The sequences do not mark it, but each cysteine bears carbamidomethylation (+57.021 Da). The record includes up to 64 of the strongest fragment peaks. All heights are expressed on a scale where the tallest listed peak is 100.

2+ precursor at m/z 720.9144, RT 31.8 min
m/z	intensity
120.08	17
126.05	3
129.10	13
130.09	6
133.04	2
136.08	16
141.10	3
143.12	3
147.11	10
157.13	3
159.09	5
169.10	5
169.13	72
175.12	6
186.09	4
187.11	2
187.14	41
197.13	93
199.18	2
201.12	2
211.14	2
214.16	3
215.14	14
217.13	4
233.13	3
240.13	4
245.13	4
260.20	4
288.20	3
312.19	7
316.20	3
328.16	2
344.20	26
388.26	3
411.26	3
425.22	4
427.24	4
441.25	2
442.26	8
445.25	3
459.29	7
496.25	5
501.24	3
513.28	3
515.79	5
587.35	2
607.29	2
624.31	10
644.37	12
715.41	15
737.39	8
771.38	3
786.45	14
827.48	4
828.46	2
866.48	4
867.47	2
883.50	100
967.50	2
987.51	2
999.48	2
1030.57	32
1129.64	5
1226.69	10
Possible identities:
- TLPVFPAAGQAQIK - 99%
Chemical formula: C67H109N17O18 | Calculated monoisotopic mass: 1439.8136 Da | Matched intensity: 73% | Bond coverage: 12 of 13 | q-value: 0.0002 | Measured neutral mass: 1439.814 Da
Ion assignments:
* 147.11 = y(1)
* 260.20 = y(2)
* 388.26 = y(3)
* 459.29 = y(4)
* 587.35 = y(5)
* 644.37 = y(6)
* 715.41 = y(7)
* 786.45 = y(8)
* 883.50 = y(9)
* 442.26 = y(9)++
* 1030.57 = y(10)
* 515.79 = y(10)++
* 1129.64 = y(11)
* 1226.69 = y(12)
* 215.14 = b(2)
* 312.19 = b(3)
* 411.26 = b(4)
* 129.10 = y(1)-H2O
* 130.09 = y(1)-NH3
* 866.48 = y(9)-NH3
* 197.13 = b(2)-H2O
* 187.14 = a(2)
* 141.10 = internal PA-CO
* 169.10 = internal PA
* 186.09 = internal GQ
* 211.14 = internal LP
* 217.13 = internal FP-CO
* 240.13 = internal PAA
* 245.13 = internal FP
* 328.16 = internal QAQ
* 344.20 = internal PVF
* 425.22 = internal PAAGQ
* 441.25 = internal PVFP
* 496.25 = internal PAAGQA
* 120.08 = F immonium

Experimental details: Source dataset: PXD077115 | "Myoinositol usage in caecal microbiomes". organism=Gallus gallus. Conditions of this sample: material: enrichment culture cell pellet from caecal digesta; treatment: 13C-labelled myo-inositol, 1 mM; dose: 1 mM; time: 8 hour incubation; medium: anaerobic minimal medium, 39 °C. Protease for the digest: trypsin. Data were collected with HCD fragmentation on Q Exactive HF.